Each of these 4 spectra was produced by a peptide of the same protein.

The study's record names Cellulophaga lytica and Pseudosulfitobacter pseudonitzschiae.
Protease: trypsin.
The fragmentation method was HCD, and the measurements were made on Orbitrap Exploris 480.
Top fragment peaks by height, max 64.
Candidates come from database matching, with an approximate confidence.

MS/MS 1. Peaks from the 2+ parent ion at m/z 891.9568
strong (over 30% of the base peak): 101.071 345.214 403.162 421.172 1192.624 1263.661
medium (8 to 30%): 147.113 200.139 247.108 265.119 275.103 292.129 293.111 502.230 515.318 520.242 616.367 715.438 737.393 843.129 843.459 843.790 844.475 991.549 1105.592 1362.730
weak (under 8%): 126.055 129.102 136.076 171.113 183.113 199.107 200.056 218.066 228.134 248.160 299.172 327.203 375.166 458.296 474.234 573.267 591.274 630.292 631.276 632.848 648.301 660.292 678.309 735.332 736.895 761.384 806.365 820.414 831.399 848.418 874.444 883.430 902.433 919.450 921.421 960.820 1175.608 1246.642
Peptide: EYQVASNFEVTGIPTK - fairly high
Explained peaks:
  101.071 immonium Q
  129.102 y1-H2O
  136.076 immonium Y
  147.113 y1
  171.113 int(VA)
  199.107 int(PT)
  200.139 int(QV-CO)
  228.134 int(QV)
  248.160 y2
  265.119 a2
  275.103 b2-H2O
  292.129 int(YQ)
  293.111 b2
  299.172 int(QVA)
  327.203 y3-H2O
  345.214 y3
  403.162 b3-H2O
  421.172 b3
  458.296 y4
  502.230 b4-H2O
  515.318 y5
  520.242 b4
  573.267 b5-H2O
  591.274 b5
  616.367 y6
  660.292 b6-H2O
  678.309 b6
  715.438 y7
  736.895 y14-H2O²⁺
  737.393 y14-NH3²⁺
  844.475 y8
  883.430 prec-NH3²⁺
  921.421 b8-H2O
  991.549 y9
  1105.592 y10
  1175.608 y11-NH3
  1192.624 y11
  1246.642 y12-NH3
  1263.661 y12
  1362.730 y13

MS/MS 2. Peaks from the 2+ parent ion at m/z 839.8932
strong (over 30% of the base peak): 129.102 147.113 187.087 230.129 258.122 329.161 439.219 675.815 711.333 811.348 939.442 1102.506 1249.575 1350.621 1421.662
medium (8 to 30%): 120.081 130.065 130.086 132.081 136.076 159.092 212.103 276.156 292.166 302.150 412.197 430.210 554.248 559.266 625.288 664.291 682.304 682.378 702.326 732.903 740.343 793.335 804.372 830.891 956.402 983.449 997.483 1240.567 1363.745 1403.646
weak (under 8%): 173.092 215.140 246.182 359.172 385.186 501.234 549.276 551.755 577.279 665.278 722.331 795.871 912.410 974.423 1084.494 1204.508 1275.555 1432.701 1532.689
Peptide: AWATFYKEQDYEK - high
Explained peaks:
  120.081 immonium F
  129.102 y1-H2O
  130.086 y1-NH3
  136.076 immonium Y
  147.113 y1
  159.092 immonium W
  173.092 int(AT)
  230.129 a2
  258.122 b2
  276.156 y2
  292.166 int(YK)
  329.161 b3
  359.172 int(WAT)
  412.197 b4-H2O
  430.210 b4
  439.219 y3
  501.234 int(KEQD)
  551.755 y8²⁺
  554.248 y4
  559.266 b5-H2O
  577.279 b5
  625.288 y9²⁺
  664.291 y5-H2O
  665.278 y5-NH3
  675.815 y10²⁺
  682.304 y5
  711.333 y11²⁺
  722.331 b6-H2O
  740.343 b6
  793.335 y6-H2O
  804.372 y12²⁺
  811.348 y6
  830.891 prec-H2O²⁺
  939.442 y7
  997.483 b8
  1084.494 y8-H2O
  1102.506 y8
  1240.567 b10
  1249.575 y9
  1350.621 y10
  1421.662 y11

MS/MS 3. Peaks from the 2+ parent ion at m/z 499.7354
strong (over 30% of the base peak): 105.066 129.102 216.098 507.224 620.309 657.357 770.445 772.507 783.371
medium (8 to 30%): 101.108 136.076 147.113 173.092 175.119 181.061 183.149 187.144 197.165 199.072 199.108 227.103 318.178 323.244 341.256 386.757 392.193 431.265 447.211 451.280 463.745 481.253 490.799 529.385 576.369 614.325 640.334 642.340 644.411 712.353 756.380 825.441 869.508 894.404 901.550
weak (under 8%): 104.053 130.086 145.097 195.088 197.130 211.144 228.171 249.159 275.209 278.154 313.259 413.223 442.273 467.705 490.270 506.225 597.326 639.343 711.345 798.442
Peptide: SQYIDNMK - high
Explained peaks:
  101.108 immonium K
  104.053 immonium M
  129.102 y1-H2O
  130.086 y1-NH3
  136.076 immonium Y
  147.113 y1
  199.072 b2-NH3
  216.098 b2
  278.154 y2
  392.193 y3
  447.211 y7-H2O²⁺
  506.225 int(YIDN)
  507.224 y4
  620.309 y5
  783.371 y6
  894.404 y7-NH3

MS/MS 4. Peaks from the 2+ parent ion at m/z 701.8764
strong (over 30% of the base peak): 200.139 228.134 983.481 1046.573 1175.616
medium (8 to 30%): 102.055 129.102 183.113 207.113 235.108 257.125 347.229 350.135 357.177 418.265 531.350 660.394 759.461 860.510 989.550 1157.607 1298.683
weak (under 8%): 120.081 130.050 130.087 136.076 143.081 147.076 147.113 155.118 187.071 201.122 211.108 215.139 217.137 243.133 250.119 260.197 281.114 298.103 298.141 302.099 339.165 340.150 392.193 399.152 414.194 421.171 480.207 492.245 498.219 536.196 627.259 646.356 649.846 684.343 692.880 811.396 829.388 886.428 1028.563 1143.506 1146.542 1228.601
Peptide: NLEGETVELASLK - high
Explained peaks:
  102.055 immonium E
  129.102 y1-H2O
  130.087 y1-NH3
  147.113 y1
  183.113 int(TV-H2O)
  187.071 int(EG)
  200.139 a2
  201.122 int(TV)
  211.108 b2-NH3
  215.139 int(LE-CO)
  228.134 b2
  243.133 int(LE)
  260.197 y2
  339.165 b3-H2O
  340.150 b3-NH3
  347.229 y3
  357.177 b3
  418.265 y4
  531.350 y5
  627.259 b6-NH3
  660.394 y6
  759.461 y7
  860.510 y8
  989.550 y9
  1028.563 y10-H2O
  1046.573 y10
  1157.607 y11-H2O
  1175.616 y11

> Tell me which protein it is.
Redoxin domain protein (Celly_2267, F0RG96, Cellulophaga lytica).

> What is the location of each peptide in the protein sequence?
AWATFYKEQDYEK (248-260), SQYIDNMK (361-368), NLEGETVELASLK (494-506), EYQVASNFEVTGIPTK (587-602).

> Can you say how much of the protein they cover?
50 of its 638 residues (8%).